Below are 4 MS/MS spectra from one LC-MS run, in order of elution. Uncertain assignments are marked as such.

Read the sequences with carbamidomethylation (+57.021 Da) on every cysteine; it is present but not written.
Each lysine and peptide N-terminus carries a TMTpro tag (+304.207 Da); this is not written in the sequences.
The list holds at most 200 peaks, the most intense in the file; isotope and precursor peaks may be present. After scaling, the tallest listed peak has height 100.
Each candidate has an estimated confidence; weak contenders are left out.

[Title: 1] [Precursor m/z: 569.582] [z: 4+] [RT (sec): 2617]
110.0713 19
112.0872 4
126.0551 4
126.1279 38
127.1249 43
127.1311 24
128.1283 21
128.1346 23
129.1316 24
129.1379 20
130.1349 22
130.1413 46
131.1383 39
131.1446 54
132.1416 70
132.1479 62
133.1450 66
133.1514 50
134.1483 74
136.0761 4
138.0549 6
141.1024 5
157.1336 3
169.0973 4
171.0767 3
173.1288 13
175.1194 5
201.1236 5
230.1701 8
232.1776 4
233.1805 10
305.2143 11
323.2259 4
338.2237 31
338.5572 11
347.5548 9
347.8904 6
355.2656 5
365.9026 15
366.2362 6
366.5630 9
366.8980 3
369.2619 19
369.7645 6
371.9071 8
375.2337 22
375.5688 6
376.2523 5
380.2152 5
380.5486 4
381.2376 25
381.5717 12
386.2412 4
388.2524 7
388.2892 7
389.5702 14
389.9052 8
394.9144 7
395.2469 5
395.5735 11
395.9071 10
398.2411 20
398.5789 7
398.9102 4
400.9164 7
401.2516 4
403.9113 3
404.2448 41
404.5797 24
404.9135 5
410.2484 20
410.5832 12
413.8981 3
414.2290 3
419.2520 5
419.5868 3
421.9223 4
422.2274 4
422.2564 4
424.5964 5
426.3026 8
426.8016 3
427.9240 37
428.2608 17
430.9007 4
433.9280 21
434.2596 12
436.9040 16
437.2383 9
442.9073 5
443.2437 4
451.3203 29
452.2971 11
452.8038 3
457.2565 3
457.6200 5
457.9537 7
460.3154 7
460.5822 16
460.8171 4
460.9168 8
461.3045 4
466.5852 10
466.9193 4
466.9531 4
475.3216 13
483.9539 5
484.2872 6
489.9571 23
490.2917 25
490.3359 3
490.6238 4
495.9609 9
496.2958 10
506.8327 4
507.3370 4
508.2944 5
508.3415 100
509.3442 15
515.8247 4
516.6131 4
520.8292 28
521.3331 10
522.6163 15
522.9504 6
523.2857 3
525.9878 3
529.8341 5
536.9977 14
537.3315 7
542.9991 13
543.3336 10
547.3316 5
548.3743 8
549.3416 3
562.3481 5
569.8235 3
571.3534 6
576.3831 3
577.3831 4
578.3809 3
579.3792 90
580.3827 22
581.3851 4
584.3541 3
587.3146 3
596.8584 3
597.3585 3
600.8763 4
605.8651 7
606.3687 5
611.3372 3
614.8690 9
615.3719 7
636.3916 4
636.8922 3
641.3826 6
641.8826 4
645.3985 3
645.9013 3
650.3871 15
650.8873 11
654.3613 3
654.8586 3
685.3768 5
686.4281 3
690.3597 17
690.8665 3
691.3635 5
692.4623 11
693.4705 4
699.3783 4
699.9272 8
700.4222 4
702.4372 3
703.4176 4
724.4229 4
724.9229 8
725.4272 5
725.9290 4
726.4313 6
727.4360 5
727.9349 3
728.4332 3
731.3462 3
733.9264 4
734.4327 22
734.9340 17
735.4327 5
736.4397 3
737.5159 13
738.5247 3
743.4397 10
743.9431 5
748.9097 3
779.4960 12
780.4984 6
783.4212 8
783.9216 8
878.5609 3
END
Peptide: KPS[Phospho]HTSAVSIAGK
Reliability: 0.80
Runners-up: KPSHT[Phospho]SAVSIAGK (prob. 0.20)
Too few site-determining ions to place the modification firmly.
Peak identities under the best match: H immonium (110.0713); reporter ion (126.1279); reporter ion (127.1249); reporter ion (127.1311); reporter ion (128.1283); reporter ion (128.1346); reporter ion (129.1316); reporter ion (129.1379); reporter ion (130.1349); reporter ion (130.1413); reporter ion (131.1383); reporter ion (131.1446); reporter ion (132.1416); reporter ion (132.1479); reporter ion (133.1450); reporter ion (133.1514); reporter ion (134.1483); whole tag (305.2143); y_4-NH3^2+ (338.2237); b_1^2+ (369.2619); b_1^2+ iso1 (369.7645); b_4^3+ (380.2152); b_4^3+ iso1 (380.5486); b_5^3+ (413.8981); b_5^3+ iso1 (414.2290); b_6^3+ (442.9073); b_6^3+ iso1 (443.2437); y_1 (451.3203); b_3-H3PO4^2+ (452.2971); b_7^3+ (466.5852); b_7^3+ iso1 (466.9193); y_2 (508.3415); y_2 iso1 (509.3442); b_4-H3PO4^2+ (520.8292); b_4-H3PO4^2+ iso1 (521.3331); y_3-NH3 (562.3481); b_5-H3PO4^2+ (571.3534); y_3 (579.3792); y_3 iso1 (580.3827); y_3 iso2 (581.3851); b_5-H2O^2+ (611.3372); b_6-H3PO4^2+ (614.8690); b_6-H3PO4^2+ iso1 (615.3719); b_7-H3PO4^2+ (650.3871); b_7-H3PO4^2+ iso1 (650.8873); y_4 (692.4623); y_4 iso1 (693.4705); b_7^2+ (699.3783); b_8-H3PO4^2+ (699.9272); b_1 (737.5159); b_1 iso1 (738.5247); b_9-H3PO4^2+ (743.4397); b_9-H3PO4^2+ iso1 (743.9431); b_8^2+ (748.9097); y_5 (779.4960); y_5 iso1 (780.4984); b_9-H2O^2+ (783.4212); b_9-H2O^2+ iso1 (783.9216); y_6 (878.5609)

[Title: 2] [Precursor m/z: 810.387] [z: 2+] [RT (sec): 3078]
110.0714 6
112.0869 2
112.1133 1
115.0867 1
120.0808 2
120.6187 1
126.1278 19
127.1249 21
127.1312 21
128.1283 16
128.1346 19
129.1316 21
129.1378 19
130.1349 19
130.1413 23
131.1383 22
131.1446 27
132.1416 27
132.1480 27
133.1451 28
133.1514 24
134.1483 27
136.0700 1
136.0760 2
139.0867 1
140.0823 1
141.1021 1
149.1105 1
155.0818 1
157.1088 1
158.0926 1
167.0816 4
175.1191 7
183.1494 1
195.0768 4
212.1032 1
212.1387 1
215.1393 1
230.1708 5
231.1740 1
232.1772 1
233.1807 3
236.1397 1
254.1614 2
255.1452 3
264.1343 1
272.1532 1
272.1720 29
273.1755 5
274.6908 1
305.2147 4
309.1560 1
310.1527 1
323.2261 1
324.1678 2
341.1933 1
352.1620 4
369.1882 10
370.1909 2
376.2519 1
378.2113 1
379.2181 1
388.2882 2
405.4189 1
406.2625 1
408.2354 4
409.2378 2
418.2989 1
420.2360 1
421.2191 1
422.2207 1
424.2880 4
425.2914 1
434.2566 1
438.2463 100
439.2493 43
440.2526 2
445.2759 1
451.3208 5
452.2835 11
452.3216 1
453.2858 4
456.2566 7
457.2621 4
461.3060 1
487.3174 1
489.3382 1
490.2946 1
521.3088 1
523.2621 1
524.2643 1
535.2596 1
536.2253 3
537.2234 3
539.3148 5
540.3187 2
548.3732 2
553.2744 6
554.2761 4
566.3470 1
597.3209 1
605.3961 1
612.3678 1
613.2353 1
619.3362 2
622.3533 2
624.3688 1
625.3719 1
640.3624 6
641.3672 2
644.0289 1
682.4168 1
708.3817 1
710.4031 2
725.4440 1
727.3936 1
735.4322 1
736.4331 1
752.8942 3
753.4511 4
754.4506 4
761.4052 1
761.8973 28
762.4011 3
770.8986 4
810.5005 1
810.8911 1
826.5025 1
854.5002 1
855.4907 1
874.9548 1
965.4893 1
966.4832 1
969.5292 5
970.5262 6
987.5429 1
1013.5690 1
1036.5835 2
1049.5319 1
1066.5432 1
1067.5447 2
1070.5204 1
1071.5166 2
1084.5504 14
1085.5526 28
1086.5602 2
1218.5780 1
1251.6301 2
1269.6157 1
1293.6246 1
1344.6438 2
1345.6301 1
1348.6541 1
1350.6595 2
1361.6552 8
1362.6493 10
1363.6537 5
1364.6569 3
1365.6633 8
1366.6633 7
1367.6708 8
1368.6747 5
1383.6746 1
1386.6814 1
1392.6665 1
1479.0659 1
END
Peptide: FSTLTDDPS[Phospho]PR
Reliability: 0.99
Molecular formula: C61[13C]7H108N15[15N]2O26P
Share of listed intensity explained: 70%
Cleavages seen: 9 of 10
Order taken from the database: P8-S9
Peak identities: R-NH3 immonium (112.0869); F immonium (120.0808); reporter ion (126.1278); reporter ion (127.1249); reporter ion (127.1312); reporter ion (128.1283); reporter ion (128.1346); reporter ion (129.1316); reporter ion (129.1378); reporter ion (130.1349); reporter ion (130.1413); reporter ion (131.1383); reporter ion (131.1446); reporter ion (132.1416); reporter ion (132.1480); reporter ion (133.1451); reporter ion (133.1514); reporter ion (134.1483); y_1-H2O (157.1088); y_1-NH3 (158.0926); y_1 (175.1191); internal-TL (215.1393); y_2-H2O (254.1614); y_2-NH3 (255.1452); y_2 (272.1720); y_2 iso1 (273.1755); whole tag (305.2147); y_3-H3PO4 (341.1933); a_1 (424.2880); a_1 iso1 (425.2914); y_4-H3PO4 (438.2463); y_4-H3PO4 iso1 (439.2493); y_4-H3PO4 iso2 (440.2526); b_1 (452.2835); b_1 iso1 (453.2858); b_2-H2O (521.3088); y_4 (536.2253); b_2 (539.3148); b_2 iso1 (540.3187); y_5-H3PO4 (553.2744); y_5-H3PO4 iso1 (554.2761); a_3 (612.3678); b_3-H2O (622.3533); b_3 (640.3624); b_3 iso1 (641.3672); b_4-H2O (735.4322); b_4-H2O iso1 (736.4331); b_4 (753.4511); prec-H3PO4^2+ (761.4052); a_5 (826.5025); b_5 (854.5002); b_6 (969.5292); b_7-H2O (1066.5432); y_10-H3PO4 (1070.5204); b_7 (1084.5504)

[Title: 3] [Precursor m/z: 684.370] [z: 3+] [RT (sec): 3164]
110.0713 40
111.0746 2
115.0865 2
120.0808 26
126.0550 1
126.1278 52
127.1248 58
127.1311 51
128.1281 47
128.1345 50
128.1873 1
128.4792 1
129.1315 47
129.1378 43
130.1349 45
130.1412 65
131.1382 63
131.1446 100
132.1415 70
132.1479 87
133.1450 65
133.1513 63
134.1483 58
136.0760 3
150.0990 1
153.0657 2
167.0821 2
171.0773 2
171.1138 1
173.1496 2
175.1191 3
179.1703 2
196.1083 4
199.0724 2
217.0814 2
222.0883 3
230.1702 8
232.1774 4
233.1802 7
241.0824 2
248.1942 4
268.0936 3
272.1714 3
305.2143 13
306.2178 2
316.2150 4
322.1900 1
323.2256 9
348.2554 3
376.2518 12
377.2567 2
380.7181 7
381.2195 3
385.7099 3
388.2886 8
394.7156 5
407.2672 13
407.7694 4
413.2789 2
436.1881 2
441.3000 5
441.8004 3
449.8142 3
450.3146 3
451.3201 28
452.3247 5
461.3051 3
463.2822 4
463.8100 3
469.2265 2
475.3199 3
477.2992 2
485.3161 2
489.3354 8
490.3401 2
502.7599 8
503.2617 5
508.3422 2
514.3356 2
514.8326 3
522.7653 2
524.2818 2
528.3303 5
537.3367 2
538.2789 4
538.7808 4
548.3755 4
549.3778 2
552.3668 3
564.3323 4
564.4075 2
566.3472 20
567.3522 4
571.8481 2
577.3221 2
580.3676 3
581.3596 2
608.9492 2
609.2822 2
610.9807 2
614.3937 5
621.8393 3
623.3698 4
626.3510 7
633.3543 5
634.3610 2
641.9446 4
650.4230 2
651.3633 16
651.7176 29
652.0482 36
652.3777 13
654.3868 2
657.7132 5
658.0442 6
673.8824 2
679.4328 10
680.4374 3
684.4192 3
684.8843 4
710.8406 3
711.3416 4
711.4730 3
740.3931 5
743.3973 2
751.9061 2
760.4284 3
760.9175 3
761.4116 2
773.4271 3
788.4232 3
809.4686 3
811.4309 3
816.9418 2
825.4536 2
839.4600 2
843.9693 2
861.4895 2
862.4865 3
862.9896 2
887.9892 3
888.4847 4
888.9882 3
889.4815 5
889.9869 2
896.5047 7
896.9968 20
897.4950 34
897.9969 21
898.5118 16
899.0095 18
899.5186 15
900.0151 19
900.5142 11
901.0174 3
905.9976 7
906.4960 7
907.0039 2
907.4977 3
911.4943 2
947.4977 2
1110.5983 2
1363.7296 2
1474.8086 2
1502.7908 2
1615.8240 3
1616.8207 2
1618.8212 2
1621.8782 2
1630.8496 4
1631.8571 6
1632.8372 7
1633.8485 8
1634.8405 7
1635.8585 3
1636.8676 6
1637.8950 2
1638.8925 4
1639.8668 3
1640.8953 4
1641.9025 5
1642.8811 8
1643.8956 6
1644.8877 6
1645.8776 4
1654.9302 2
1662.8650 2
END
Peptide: AVRIS[Phospho]IESACEK
Reliability: 0.99
Molecular formula: C72[13C]14H150N19[15N]4O29PS
Share of listed intensity explained: 58%
Cleavages seen: 8 of 11
Order taken from the database: I4-E7
Peak identities: reporter ion (126.1278); reporter ion (127.1248); reporter ion (127.1311); reporter ion (128.1281); reporter ion (128.1345); reporter ion (129.1315); reporter ion (129.1378); reporter ion (130.1349); reporter ion (130.1412); reporter ion (131.1382); reporter ion (131.1446); reporter ion (132.1415); reporter ion (132.1479); reporter ion (133.1450); reporter ion (133.1513); reporter ion (134.1483); whole tag (305.2143); whole tag iso1 (306.2178); b_3^2+ (316.2150); a_1 (348.2554); b_1 (376.2518); b_1 iso1 (377.2567); b_5-H3PO4^2+ (407.2672); b_5-H3PO4^2+ iso1 (407.7694); y_1 (451.3201); y_1 iso1 (452.3247); b_6-H3PO4^2+ (463.8100); b_2 (475.3199); b_7-H3PO4^2+ (528.3303); b_8-H3PO4^2+ (571.8481); b_7^2+ (577.3221); y_2 (580.3676); b_3-NH3 (614.3937); y_9^2+ (710.8406); y_9^2+ iso1 (711.3416); y_3 (740.3931); b_11-H3PO4^2+ (751.9061); y_4 (811.4309); b_11-H3PO4 (1502.7908)

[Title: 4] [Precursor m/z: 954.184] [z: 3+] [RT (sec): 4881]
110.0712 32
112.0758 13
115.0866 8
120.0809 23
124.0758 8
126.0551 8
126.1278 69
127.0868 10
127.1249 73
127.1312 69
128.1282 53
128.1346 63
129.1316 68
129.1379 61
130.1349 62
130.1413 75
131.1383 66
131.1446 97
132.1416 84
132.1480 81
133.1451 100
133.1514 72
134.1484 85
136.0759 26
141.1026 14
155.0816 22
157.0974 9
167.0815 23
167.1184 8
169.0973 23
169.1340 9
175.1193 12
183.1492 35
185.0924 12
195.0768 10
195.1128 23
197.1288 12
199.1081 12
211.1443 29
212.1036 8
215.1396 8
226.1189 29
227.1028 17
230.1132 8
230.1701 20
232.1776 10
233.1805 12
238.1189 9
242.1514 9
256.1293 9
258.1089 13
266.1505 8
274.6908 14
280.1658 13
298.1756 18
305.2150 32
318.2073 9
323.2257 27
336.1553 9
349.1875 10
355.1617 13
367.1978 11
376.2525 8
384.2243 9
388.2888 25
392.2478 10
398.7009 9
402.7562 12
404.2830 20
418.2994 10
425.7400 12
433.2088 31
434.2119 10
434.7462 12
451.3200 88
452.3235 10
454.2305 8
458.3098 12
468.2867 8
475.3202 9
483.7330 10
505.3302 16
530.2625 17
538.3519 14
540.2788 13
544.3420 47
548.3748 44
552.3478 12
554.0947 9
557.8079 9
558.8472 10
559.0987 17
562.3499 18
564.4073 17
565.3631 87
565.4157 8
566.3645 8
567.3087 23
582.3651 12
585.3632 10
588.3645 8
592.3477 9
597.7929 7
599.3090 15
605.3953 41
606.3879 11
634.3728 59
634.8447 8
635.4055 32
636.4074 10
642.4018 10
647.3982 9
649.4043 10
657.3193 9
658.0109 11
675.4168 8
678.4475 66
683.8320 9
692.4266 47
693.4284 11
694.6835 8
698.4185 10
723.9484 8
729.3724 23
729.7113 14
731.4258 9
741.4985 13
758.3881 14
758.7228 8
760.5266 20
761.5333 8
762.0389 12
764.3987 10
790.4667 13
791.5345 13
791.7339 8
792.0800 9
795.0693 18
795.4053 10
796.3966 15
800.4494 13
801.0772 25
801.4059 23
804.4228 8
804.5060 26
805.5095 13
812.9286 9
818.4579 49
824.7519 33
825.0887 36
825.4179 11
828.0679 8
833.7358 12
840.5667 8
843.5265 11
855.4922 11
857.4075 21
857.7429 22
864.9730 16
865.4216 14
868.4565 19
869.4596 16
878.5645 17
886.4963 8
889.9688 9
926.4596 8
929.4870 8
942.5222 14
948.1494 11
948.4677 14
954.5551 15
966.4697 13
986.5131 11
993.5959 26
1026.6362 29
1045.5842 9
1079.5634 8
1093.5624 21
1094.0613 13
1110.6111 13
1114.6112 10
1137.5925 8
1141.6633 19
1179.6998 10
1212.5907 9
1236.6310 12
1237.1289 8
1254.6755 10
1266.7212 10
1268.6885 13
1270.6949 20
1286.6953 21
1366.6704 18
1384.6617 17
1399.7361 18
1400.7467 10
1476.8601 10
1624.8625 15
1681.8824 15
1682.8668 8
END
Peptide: VAS[Phospho]PGSTIDTAPLSSVDSLINK
Reliability: 0.95
Molecular formula: C109[13C]14H209N26[15N]4O44P
Share of listed intensity explained: 44%
Cleavages seen: 13 of 21
Order taken from the database: S3-G5, S6-D9, T10-A11, P12-L13, S15-V16
Peak identities: reporter ion (126.1278); reporter ion (127.1249); reporter ion (127.1312); reporter ion (128.1282); reporter ion (128.1346); reporter ion (129.1316); reporter ion (129.1379); reporter ion (130.1349); reporter ion (130.1413); reporter ion (131.1383); reporter ion (131.1446); reporter ion (132.1416); reporter ion (132.1480); reporter ion (133.1451); reporter ion (133.1514); reporter ion (134.1484); internal-PLS-H2O (280.1658); internal-PLS (298.1756); whole tag (305.2150); b_1 (404.2830); y_1 (451.3200); y_1 iso1 (452.3235); b_2 (475.3202); b_3-H3PO4 (544.3420); y_2 (565.3631); y_2 iso1 (566.3645); y_3 (678.4475); b_5-H3PO4 (698.4185); y_4 (791.5345); b_5 (796.3966); b_6-H2O (865.4216); y_5 (878.5645); b_7-H3PO4 (886.4963); b_7-H2O (966.4697); y_6 (993.5959); b_9-H3PO4 (1114.6112); y_8 (1179.6998); b_9 (1212.5907); y_9 (1266.7212); b_11-H3PO4 (1286.6953); b_11-H2O (1366.6704); b_11 (1384.6617); y_11 (1476.8601)

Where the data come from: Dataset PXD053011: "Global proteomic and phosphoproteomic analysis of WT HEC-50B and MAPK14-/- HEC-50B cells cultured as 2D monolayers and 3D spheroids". Sample organism: Homo sapiens. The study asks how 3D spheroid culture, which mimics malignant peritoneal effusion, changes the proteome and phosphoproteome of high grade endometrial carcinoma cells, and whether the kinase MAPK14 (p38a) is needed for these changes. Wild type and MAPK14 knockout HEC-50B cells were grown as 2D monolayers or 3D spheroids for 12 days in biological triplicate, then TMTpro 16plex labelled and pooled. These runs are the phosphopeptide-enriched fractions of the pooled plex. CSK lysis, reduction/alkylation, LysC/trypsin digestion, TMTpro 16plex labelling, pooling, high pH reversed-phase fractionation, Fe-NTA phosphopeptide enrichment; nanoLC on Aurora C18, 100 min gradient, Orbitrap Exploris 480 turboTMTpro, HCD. The sample: strain: HEC-50B; material: cells; time: 12 days culture; extract: phosphopeptides (Fe-NTA enrichment); mixed conditions: wild type and MAPK14 knockout, 2D monolayer and 3D spheroid; fraction: 3. Proteolysis: trypsin. Acquisition: HCD on Orbitrap Exploris 480.